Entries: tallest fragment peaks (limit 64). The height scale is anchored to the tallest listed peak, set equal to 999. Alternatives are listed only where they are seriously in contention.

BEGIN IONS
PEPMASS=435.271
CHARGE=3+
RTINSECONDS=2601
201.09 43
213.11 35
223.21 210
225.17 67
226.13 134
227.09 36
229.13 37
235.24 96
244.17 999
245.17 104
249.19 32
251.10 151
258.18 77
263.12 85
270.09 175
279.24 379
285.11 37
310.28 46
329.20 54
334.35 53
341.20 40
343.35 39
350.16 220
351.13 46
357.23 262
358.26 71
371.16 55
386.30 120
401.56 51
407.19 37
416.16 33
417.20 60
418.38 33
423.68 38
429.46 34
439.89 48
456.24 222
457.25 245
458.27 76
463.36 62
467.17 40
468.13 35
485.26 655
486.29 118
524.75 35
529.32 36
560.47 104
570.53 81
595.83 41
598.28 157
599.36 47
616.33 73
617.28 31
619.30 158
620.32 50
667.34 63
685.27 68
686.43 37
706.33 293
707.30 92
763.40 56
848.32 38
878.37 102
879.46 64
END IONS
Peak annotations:
226.13 y2-H2O
244.17 y2
329.20 b3
343.35 b7++
357.23 y3
358.26 y3 13C
386.30 b4
456.24 y4
457.25 a5
485.26 b5
486.29 b5 13C
570.53 b11-H2O++
598.28 b6
599.36 b6 13C
619.30 y5
620.32 y5 13C
667.34 b7-H2O
685.27 b7
686.43 b7 13C
706.33 y6
707.30 y6 13C
Proposed peptide: KVTGVLSYVIPK - 0.99
PTMs: none
Molecular formula: C62H106N14O16
Calculated mass: 1302.7911 Da
Intensity explained: 56%
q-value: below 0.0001
Order taken from the database: K1-T3, P11-K12

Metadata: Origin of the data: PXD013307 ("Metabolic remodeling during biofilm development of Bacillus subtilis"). Biological source: Bacillus subtilis subsp. subtilis NCIB 3610 = ATCC 6051 = DSM 10. Experimental condition: strain: NCIB 3610; material: pellicle biofilm cells; time: 28 h. Proteolysis: trypsin. The peptide ions were fragmented by HCD. Expect fragment mass errors of up to 0.5 m/z.